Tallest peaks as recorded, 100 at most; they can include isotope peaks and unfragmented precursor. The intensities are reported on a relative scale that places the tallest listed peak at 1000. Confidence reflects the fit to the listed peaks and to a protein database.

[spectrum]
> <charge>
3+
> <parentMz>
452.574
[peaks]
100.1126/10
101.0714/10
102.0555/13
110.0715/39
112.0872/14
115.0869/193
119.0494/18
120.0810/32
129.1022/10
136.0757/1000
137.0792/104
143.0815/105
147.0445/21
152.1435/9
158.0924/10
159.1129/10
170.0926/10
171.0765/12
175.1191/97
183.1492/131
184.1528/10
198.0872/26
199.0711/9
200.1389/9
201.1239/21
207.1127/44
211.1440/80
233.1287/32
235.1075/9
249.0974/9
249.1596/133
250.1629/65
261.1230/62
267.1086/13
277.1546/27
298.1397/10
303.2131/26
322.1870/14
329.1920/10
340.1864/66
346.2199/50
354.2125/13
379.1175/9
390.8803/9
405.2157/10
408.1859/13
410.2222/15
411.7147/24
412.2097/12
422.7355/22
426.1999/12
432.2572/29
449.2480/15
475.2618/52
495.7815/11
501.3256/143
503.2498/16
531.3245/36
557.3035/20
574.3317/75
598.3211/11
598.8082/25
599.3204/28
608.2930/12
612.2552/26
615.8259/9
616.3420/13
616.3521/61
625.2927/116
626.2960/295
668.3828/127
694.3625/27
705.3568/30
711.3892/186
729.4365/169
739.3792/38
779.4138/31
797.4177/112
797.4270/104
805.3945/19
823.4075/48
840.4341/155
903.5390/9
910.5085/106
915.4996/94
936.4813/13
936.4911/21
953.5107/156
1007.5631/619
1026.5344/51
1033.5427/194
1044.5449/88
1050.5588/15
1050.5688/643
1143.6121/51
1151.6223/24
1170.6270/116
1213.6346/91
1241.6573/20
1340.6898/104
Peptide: AAYPLEHVEK(carb)R
Conf.: 0.90
Mods: carbamylation on K10; Molecular formula: C60H94N18O18; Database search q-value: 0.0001; From protein: Phosphoenolpyruvate carboxykinase (ATP) (pckA, Q9HTZ7); Organism: Pseudomonas aeruginosa; Residues the ladder does not order: none
Fragment matches: imm Y 136.0757; y8 1050.5688; y8-NH3 1033.5427; a2 115.0869; y5 711.3892; y7 953.5107; y6 840.4341; int PL-CO 183.1492; b2 143.0815; imm Y M+1 137.0792; y1 175.1191; y9 1213.6346; int PL 211.1440; y4 574.3317; int PLE 340.1864; int YP 261.1230; y3 475.2618; y2 346.2199; y6-NH3 823.4075; int AY-CO 207.1127; imm H 110.0715; int YP-CO 233.1287; int PLEHVE 705.3568; y5-NH3 694.3625; y9-NH3++ 598.8082; y6-H2O++ 411.7147; y7-NH3 936.4911; y4-NH3 557.3035; int YPLE 503.2498; imm R-NH3 112.0872; imm E 102.0555; int EH 267.1086; y6-NH3++ 412.2097; int PL-CO M+1 184.1528; y1-NH3 158.0924; y2-NH3 329.1920; y9+++ 405.2157; int AY 235.1075; int EH-H2O 249.0974

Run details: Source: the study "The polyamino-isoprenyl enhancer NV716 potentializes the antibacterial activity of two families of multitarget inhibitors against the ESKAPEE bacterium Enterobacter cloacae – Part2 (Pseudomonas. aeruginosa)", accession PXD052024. The sample was taken from Pseudomonas aeruginosa BWHPSA046. The sample: strain: PAO1; material: total cell lysate; extract: streptavidin enrichment of desthiobiotin-clicked proteins. Digestion enzyme: trypsin. Acquisition instrument: Q Exactive Plus. Fragment peaks have been charge-reduced to 1+ wherever their charge could be determined.